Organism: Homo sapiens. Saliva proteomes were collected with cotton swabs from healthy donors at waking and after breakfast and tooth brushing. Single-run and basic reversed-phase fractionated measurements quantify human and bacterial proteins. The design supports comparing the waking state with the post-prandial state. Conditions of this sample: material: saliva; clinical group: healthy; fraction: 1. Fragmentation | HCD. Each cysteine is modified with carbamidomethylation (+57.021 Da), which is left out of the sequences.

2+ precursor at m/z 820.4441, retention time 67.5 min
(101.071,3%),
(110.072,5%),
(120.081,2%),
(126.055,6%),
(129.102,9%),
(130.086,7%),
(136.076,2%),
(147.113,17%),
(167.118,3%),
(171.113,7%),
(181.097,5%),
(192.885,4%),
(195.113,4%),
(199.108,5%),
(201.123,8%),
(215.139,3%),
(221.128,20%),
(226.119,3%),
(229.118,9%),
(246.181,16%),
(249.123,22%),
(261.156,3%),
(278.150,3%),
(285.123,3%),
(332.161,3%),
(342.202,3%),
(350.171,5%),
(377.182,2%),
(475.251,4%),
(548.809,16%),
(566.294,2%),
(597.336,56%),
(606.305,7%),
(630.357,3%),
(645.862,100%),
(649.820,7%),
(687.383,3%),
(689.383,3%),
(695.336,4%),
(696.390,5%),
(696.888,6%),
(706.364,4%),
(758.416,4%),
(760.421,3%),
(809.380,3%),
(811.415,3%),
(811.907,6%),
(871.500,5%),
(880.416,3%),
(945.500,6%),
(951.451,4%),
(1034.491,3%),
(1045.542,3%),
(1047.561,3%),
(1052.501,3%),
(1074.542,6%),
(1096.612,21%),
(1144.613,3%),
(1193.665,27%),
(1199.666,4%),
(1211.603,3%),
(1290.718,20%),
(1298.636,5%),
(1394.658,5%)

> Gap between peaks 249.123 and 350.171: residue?
The gap equals 101.048 and corresponds to threonine (T), which has a residue mass of 101.048.

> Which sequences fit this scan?
  TFTPPPQLQQQQVK | confident

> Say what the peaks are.
101.071 -> imm. Q | 120.081 -> imm. F | 129.102 -> y1-H2O | 130.086 -> y1-NH3 | 147.113 -> y1 | 167.118 -> PP-CO internal | 171.113 -> TP-CO internal | 181.097 -> TP-H2O internal | 195.113 -> PP internal | 199.108 -> TP internal | 221.128 -> a2 | 226.119 -> PQ internal | 246.181 -> y2 | 249.123 -> b2 | 332.161 -> b3-H2O | 350.171 -> b3 | 548.809 -> y9^2+ | 597.336 -> y10^2+ | 630.357 -> y5 | 645.862 -> y11^2+ | 687.383 -> y12-H2O^2+ | 696.390 -> y12^2+ | 696.888 -> y12^2+ iso1 | 758.416 -> y6 | 871.500 -> y7 | 1096.612 -> y9 | 1193.665 -> y10 | 1290.718 -> y11

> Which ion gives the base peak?
At m/z 645.862 the ion is y11^2+, which denotes the last 11 residues (PPPQLQQQQVK), charge 2+.